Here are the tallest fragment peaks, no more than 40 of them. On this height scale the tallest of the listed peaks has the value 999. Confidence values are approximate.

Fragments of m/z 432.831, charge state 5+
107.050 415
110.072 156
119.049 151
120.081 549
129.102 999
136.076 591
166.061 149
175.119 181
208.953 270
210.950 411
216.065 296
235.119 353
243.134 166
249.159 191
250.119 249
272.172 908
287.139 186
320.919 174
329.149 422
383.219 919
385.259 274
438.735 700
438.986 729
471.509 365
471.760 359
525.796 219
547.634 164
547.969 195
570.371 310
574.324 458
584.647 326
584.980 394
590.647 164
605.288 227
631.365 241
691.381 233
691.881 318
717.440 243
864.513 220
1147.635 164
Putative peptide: NYIEMKPHPWFFGKIPR
Certainty: 99%
Formula: C105H150N26O22S
Matched intensity: 50%
Taxon: Homo sapiens
Precursor neutral mass: 2159.119 Da
Residues whose order the peaks leave open: N1-I3, M5-K6, P7-H8, G13-K14
Marked peaks: 175.119 (y1) | 272.172 (y2) | 385.259 (y3) | 570.371 (y5) | 717.440 (y6) | 864.513 (y7) | 525.796 (y8 2+) | 1147.635 (y9) | 574.324 (y9 2+) | 383.219 (y9 3+) | 691.381 (y11 2+) | 547.634 (y13 3+) | 590.647 (y14 3+) | 250.119 (a2) | 235.119 (int. PH) | 243.134 (int. IE) | 110.072 (imm(H)) | 120.081 (imm(F)) | 136.076 (imm(Y)) | 547.969 (y13 3+ 13C) | 691.881 (y11 2+ 13C)

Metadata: Taxonomy: Homo sapiens. Experimental condition: extract: whole proteome; method: triplex SILAC (light/medium/heavy), basic reversed-phase fractionation, Q Exactive; silac mix: light DMSO, medium lenalidomide 1 uM, heavy lenalidomide 10 uM; fraction: 07. Enzyme used for proteolysis: trypsin. How were the ions fragmented? By HCD.